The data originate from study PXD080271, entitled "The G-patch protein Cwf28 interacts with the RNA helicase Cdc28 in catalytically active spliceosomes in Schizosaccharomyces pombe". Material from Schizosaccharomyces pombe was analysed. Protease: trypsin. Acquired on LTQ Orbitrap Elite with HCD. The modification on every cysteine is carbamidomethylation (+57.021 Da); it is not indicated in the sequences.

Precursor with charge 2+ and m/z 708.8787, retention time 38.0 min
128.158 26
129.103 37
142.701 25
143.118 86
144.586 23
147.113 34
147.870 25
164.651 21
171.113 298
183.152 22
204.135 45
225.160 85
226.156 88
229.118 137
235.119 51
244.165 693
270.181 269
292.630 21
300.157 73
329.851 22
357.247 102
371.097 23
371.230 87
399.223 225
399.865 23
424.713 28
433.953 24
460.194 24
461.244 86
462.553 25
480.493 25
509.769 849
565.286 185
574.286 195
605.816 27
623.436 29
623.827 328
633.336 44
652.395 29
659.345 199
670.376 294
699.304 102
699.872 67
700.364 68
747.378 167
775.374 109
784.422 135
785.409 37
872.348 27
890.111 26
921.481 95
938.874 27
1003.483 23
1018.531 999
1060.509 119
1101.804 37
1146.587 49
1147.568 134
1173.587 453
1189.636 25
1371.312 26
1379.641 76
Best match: VAVEPHNPSELPK - secure
Modifications: none
Chemical formula: C63H101N17O20
Theoretical neutral mass: 1415.7409 Da
Error: +1.4 ppm
Intensity explained: 85%
Backbone bonds with an ion: 10 of 12
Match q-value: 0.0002
Taxon: Schizosaccharomyces pombe
Neutral mass: 1415.743 Da
Order not fixed by the main ion series: P8-E10
Identified fragments: {"129.103": "y1-H2O", "143.118": "a2", "147.113": "y1", "171.113": "b2", "226.156": "y2-H2O", "229.118": "int VE", "235.119": "int PH", "244.165": "y2", "270.181": "b3", "300.157": "int AVE", "357.247": "y3", "371.230": "a4", "399.223": "b4", "461.244": "y8++", "509.769": "y9++", "565.286": "y10-H2O++", "574.286": "y10++", "623.827": "y11++", "633.336": "b6", "659.345": "y12++", "670.376": "y6", "699.872": "precursor-H2O++", "700.364": "precursor-NH3++", "747.378": "b7", "784.422": "y7", "921.481": "y8", "1018.531": "y9", "1060.509": "b10", "1147.568": "y10", "1173.587": "b11"}